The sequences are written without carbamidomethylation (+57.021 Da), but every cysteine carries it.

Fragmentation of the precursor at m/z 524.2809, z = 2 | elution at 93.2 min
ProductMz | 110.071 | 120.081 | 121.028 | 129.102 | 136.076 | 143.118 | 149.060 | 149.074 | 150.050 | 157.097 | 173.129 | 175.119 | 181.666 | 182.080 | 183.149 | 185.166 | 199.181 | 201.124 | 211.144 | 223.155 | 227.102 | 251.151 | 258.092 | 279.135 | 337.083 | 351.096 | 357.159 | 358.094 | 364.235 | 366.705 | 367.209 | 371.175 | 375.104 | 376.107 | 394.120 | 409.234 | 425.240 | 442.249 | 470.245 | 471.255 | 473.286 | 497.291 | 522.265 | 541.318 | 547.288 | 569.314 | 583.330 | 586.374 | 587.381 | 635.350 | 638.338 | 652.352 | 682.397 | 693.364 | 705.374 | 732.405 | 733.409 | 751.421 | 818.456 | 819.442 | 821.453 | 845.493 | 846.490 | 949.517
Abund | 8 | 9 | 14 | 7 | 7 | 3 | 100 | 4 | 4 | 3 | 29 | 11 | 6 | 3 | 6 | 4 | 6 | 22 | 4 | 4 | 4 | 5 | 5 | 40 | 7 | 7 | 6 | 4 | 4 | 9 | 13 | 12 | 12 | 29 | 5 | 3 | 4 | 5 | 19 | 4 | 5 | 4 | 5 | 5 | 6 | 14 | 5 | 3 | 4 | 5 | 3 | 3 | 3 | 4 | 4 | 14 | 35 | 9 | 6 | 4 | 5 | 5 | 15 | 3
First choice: VPCLVISPY
Confidence: 65%
Other contenders: VPCIVISPY, 35%
Annotated peaks, assuming the first: 182.08 y1 | 279.14 y2 | 357.16 b3 | 470.25 b4 | 569.31 b5 | 682.40 b6 | 751.42 b7-H2O | 442.25 a4 | 541.32 a5 | 136.08 imm. Y

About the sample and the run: The sample was prepared from Mycobacterium tuberculosis H37Rv. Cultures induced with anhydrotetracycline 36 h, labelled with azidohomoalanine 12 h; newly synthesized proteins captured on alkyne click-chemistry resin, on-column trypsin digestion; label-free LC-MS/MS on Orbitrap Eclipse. Enzymatic digestion was performed using trypsin. Analysis was carried out on Orbitrap Eclipse.